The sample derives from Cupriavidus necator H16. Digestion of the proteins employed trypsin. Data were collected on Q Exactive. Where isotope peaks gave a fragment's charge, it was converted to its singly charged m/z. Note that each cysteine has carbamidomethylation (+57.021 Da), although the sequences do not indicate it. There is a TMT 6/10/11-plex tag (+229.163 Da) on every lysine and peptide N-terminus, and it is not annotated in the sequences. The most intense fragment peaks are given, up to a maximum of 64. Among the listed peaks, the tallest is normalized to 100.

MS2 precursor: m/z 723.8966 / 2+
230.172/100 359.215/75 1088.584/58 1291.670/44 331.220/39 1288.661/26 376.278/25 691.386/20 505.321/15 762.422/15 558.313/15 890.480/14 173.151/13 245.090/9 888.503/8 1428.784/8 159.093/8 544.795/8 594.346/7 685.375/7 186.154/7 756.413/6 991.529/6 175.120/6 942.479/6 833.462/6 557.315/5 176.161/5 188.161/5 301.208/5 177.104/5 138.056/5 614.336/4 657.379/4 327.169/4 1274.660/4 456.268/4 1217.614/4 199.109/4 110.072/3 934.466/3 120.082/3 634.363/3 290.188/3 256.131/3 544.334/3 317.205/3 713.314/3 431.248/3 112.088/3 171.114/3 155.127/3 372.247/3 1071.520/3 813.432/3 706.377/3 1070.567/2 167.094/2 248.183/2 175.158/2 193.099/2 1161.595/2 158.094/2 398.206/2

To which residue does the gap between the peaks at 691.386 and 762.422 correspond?
Between the peaks lies a gap of 71.036, matching alanine (A), for which the residue mass is 71.037.

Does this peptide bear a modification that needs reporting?
No modifications to list.

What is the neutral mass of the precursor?
1445.779 Da, which is the difference m/z − 1.00728 multiplied by 2.

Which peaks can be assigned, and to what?
y1 (376.278) | y2 (505.321) | y3 (634.363) | y4 (691.386) | y5 (762.422) | y6 (833.462) | y7 (890.480) | y8 (991.529) | y9 (1088.584) | y9++ (544.795) | b1 (359.215) | b2 (456.268) | b3 (557.315) | b4 (614.336) | b5 (685.375) | b6 (756.413) | b7 (813.432) | b8 (942.479) | b9 (1071.520) | y9-H2O (1070.567) | a1 (331.220) | a5 (657.379) | internal PT-CO (171.114) | internal PT (199.109) | internal PTG (256.131) | internal PTGA (327.169) | internal PTGAA (398.206) | whole tag (230.172)

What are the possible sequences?
* EPTGAAGEEK, 0.99

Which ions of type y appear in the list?
y1, y2, y3, y4, y5, y6, y7, y8 and y9.

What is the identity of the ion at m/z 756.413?
Ion: b6. m/z: 756.413. Corresponds to the first 6 residues (EPTGAA), charge 1+.